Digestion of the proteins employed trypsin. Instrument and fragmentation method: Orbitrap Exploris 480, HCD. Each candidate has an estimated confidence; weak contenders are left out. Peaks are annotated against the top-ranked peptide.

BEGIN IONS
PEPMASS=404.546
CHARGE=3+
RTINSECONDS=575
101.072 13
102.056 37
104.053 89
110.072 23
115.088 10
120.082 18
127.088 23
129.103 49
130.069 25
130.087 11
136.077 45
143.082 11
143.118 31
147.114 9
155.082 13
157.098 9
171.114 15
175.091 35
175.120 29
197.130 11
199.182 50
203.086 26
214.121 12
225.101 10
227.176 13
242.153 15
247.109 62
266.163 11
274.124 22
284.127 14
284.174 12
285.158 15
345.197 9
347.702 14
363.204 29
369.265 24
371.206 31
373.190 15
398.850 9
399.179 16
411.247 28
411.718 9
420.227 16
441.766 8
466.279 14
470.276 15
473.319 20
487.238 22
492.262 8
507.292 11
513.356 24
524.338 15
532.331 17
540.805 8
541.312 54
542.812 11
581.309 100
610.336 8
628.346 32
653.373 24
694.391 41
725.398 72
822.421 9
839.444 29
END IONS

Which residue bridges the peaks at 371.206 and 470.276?
The step is 99.070; valine (V) has residue mass 99.068 and matches it.

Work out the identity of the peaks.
[(147.114, "y1"), (284.174, "y2"), (371.206, "y3"), (470.276, "y4"), (541.312, "y5"), (628.346, "y6"), (725.398, "y7"), (363.204, "y7^2"), (839.444, "y8"), (420.227, "y8^2"), (203.086, "b2"), (274.124, "b3"), (373.190, "b4"), (487.238, "b5"), (129.103, "y1-H2O"), (130.087, "y1-NH3"), (266.163, "y2-H2O"), (610.336, "y6-H2O"), (822.421, "y8-NH3"), (175.091, "a2"), (345.197, "a4"), (242.153, "int(AAV)"), (285.158, "int(AVN)"), (104.053, "imm M"), (110.072, "imm H")]

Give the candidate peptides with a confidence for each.
#1 MAAVNPSAVSHK [0.99]

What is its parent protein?
Glycosyl transferase (C3Y92_04795, A0A4P6HJ42, Solidesulfovibrio carbinolicus), residues 121 to 132.

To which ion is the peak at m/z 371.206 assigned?
Peak m/z 371.206 -> y3: the last 3 residues (SHK), charge 1+.

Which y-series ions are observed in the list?
y1, y2, y3, y4, y5, y6, y7 and y8.

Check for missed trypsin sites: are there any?
None.